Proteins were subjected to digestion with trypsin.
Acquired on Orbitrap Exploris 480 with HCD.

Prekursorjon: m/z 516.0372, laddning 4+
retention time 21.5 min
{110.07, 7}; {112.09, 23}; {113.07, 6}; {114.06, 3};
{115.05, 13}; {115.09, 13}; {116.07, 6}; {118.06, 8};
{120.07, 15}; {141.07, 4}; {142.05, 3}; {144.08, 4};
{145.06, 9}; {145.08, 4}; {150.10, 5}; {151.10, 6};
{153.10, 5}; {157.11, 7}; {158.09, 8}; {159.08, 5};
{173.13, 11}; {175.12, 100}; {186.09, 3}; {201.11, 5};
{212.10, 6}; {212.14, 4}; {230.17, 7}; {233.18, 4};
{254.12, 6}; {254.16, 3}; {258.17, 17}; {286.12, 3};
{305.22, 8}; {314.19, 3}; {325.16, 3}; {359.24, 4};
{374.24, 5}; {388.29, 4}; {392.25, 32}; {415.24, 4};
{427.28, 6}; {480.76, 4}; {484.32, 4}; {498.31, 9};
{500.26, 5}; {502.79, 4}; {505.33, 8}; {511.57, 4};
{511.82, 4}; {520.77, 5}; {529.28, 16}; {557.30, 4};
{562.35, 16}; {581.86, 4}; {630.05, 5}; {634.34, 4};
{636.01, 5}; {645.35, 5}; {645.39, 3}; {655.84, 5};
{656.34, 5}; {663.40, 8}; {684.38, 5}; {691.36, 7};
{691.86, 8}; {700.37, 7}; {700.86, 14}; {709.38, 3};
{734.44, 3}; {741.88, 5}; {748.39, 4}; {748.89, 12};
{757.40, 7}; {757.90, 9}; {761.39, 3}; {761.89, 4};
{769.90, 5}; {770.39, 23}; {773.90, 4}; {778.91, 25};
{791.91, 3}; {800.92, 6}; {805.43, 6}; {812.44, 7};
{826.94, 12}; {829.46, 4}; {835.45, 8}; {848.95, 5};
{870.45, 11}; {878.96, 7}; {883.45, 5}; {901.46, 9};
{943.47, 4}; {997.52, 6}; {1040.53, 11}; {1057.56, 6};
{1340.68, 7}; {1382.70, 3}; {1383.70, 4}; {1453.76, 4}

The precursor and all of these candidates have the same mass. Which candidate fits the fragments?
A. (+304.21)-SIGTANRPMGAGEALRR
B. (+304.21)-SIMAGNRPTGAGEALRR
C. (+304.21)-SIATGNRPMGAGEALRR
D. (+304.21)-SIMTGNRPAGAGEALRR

Choice A, (+304.21)-SIGTANRPMGAGEALRR.

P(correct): 99%
Annotation: {"imm(R-NH3)": 112.09, "int. GT-H2O": 141.07, "y1-H2O": 157.11, "y1-NH3": 158.09, "int. GT": 159.08, "y1": 175.12, "int. AN": 186.09, "int. RP": 254.16, "y4++": 258.17, "int. PMG": 286.12, "cleaved tag": 305.22, "y2-NH3": 314.19, "b1": 392.25, "y8++": 415.24, "y3-NH3": 427.28, "y9++": 480.76, "y4-NH3": 498.31, "b7++": 502.79, "b2": 505.33, "y10-NH3++": 520.77, "y10++": 529.28, "y16+++": 557.30, "b3": 562.35, "b10++": 645.35, "b4-H2O": 645.39, "y12-NH3++": 655.84, "y12-NH3++ isotope": 656.34, "b4": 663.40, "y6-NH3": 684.38, "y13-NH3++": 691.36, "y13-NH3++ isotope": 691.86, "b12-H2O++": 700.37, "b12++": 709.38, "b5": 734.44, "y14-NH3++": 741.88, "y15-H2O++": 769.90, "y15-NH3++": 770.39, "b13++": 773.90, "y15++": 778.91, "y8-NH3": 812.44, "y16-NH3++": 826.94, "y8": 829.46, "y16++": 835.45, "y9-NH3": 943.47, "y10-NH3": 1040.53, "y10": 1057.56}